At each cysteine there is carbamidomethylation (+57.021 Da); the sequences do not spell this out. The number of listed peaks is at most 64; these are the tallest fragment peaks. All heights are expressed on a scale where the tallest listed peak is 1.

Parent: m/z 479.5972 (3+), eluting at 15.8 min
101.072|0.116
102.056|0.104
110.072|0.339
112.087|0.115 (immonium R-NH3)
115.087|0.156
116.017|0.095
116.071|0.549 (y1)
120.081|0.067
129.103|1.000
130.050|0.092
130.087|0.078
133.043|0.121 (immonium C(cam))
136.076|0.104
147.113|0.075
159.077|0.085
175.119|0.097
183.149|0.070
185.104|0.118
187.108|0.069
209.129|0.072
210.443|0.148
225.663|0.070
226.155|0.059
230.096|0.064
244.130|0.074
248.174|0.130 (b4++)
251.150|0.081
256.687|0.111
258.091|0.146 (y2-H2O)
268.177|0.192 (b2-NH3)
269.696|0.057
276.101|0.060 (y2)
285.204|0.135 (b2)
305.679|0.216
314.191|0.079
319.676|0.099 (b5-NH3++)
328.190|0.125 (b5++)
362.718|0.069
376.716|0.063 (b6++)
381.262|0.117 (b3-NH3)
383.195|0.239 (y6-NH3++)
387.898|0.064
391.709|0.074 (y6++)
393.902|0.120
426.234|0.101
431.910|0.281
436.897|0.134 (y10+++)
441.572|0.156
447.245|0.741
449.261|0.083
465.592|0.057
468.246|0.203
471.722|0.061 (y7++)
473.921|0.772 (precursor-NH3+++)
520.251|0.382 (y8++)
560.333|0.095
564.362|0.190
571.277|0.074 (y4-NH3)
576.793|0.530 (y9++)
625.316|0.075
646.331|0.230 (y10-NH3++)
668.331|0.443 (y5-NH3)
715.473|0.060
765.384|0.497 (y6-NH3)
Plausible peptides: {"KRLPCPPRRCP": 0.50, "KRIPCPPRRCP": 0.50}

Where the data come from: The sample was sourced from Macrostomum lignano. Sample conditions: strain: DV1; material: tail tissue; extract: deglycosylated. Digestion of the proteins employed Lys-N. Spectra were recorded on Q Exactive using HCD fragmentation.